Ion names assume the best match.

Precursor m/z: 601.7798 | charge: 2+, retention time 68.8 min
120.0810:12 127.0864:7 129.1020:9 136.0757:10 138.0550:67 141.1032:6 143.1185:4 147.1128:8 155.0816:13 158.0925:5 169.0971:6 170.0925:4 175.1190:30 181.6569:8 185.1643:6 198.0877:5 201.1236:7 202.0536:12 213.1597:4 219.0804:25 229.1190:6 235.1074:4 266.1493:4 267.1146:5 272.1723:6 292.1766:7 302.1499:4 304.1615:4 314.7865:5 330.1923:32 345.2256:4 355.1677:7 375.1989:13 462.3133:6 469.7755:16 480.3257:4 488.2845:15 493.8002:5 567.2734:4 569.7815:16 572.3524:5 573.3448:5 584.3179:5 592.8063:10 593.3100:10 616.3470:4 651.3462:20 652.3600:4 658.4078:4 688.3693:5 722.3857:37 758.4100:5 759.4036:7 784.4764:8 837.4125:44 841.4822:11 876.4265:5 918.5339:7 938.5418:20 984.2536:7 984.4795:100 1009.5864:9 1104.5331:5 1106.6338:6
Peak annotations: y1 at 175.1190, y2 at 304.1615, y3 at 375.1989, y4 at 488.2845, y5 at 651.3462, y6 at 722.3857, y7 at 837.4125, y8 at 984.4795, b2 at 219.0804, y1-NH3 at 158.0925, b2-CH4SO at 155.0816, b3-CH4SO at 302.1499, parent-CH4SO++ at 569.7815, int(AY) at 235.1074, immonium F at 120.0810, immonium Y at 136.0757
Match: AM[Oxidation]FDAYLAER (high, 99%)
Mods: oxidation on M2
Formula: C53H79N13O17S
Calculated mass: 1201.5438 Da
Matched intensity: 47%
Cleavages seen: 8 of 9

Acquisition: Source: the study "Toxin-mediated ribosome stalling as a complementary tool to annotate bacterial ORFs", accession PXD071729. The sample is from Mycobacterium tuberculosis H37Rv. The digest was prepared with trypsin. These spectra were measured on Orbitrap Eclipse.